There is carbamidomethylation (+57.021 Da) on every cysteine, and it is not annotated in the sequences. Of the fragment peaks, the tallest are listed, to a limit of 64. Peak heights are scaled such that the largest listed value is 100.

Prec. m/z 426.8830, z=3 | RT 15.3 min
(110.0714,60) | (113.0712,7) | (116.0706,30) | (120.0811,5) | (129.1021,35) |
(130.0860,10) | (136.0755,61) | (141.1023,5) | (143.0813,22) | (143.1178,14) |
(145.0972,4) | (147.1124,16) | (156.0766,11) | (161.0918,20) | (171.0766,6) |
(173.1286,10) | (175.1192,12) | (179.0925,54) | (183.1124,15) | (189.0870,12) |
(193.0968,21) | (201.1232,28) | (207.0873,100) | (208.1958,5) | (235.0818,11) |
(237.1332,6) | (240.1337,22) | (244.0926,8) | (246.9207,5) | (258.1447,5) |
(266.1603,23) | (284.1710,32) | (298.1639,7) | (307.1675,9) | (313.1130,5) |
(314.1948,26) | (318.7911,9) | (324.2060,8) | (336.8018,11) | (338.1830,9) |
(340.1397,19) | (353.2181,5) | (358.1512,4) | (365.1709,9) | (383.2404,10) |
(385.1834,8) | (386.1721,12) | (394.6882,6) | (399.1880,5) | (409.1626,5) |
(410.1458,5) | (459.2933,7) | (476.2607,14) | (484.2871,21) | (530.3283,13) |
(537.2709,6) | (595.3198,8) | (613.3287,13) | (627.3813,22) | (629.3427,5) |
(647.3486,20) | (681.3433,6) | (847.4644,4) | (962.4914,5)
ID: STQDSLYTVHK, high
Modified residues: none | Chemical formula: C55H87N15O20 | Calculated mass: 1277.6252 Da | Mass error: +1.6 ppm | Observed mass: 1277.627 Da
Fragment assignments: immonium Y 136.0755, immonium H 110.0714, y1-H2O 129.1021, y2 284.1710, y2-H2O 266.1603, y4 484.2871, y5 647.3486, a2 161.0918, y1 147.1124, b2 189.0870, y1-NH3 130.0860, y3 383.2404, internal TVH 338.1830, y9-NH3++ 537.2709, b2-H2O 171.0766, y8 962.4914, y5-H2O 629.3427, y7 847.4644

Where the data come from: Peptides were produced with trypsin as the protease. Instrument: Q Exactive, HCD.